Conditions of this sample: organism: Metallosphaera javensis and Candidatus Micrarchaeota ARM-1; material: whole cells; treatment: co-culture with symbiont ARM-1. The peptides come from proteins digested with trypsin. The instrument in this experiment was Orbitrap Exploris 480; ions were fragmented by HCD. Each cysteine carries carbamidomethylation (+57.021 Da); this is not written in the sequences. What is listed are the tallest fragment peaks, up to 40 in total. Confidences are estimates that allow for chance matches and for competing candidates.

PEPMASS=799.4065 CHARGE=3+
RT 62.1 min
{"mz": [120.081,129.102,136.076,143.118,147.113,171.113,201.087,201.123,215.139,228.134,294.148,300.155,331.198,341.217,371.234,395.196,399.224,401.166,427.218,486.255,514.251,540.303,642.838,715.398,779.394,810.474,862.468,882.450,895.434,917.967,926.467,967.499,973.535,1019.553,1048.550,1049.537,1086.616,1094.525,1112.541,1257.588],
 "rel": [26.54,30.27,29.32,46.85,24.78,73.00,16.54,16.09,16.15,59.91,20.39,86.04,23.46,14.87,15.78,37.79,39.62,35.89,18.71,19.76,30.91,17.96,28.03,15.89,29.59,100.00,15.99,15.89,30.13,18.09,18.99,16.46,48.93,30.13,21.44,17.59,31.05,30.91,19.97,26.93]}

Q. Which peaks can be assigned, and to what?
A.
mz,ion
147.11,y(1)
294.15,y(2)
395.20,y(3)
779.39,y(7)
926.47,y(8)
1112.54,y(9)
171.11,b(2)
300.16,b(3)
399.22,b(4)
1019.55,b(10)
642.84,b(12)(2+)
895.43,b(16)(2+)
129.10,y(1)-18
331.20,y(3)-64
715.40,y(7)-64
862.47,y(8)-64
1048.55,y(9)-64
1094.53,y(9)-18
143.12,a(2)
201.09,internal-AE
201.12,internal-VT
120.08,imm F

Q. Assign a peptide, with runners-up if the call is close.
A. VAEVVAHELAHQWFGN[Deamidated]LVTM[Oxidation]K
Conf.: 0.95